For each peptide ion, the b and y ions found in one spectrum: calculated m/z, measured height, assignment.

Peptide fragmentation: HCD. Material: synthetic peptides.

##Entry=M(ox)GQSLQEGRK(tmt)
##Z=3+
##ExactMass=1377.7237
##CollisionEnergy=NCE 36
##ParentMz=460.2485
205.0641  8 = b2, 266.6920  2 = y2 2+, 295.2028  28 = y3 2+, 333.1227  5 = b3, 359.7241  18 = y4 2+,
376.2757  30 = y1, 423.7534  43 = y5 2+, 480.2954  32 = y6 2+, 523.8114  100 = y7 2+, 587.8407  23 = y8 2+,
616.3514  48 = y9 2+, 846.4995  2 = y5

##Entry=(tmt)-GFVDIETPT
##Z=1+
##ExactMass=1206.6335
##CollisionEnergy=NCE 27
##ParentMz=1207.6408
217.1183  1 = y2, 287.1917  2 = b1, 434.2601  6 = b2, 533.3285  12 = b3, 648.3555  59 = b4,
761.4395  31 = b5, 890.4821  66 = b6, 991.5298  100 = b7

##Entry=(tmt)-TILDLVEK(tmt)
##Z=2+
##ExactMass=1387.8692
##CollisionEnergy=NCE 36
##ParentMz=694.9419
331.2179  48 = b1, 376.2757  51 = y1, 444.3019  39 = b2, 505.3183  36 = y2, 557.3860  25 = b3,
604.3867  33 = y3, 672.4130  100 = b4, 717.4708  63 = y4, 785.4970  35 = b5, 832.4977  38 = y5,
884.5654  32 = b6, 945.5818  41 = y6, 1013.6080  24 = b7, 1058.6659  24 = y7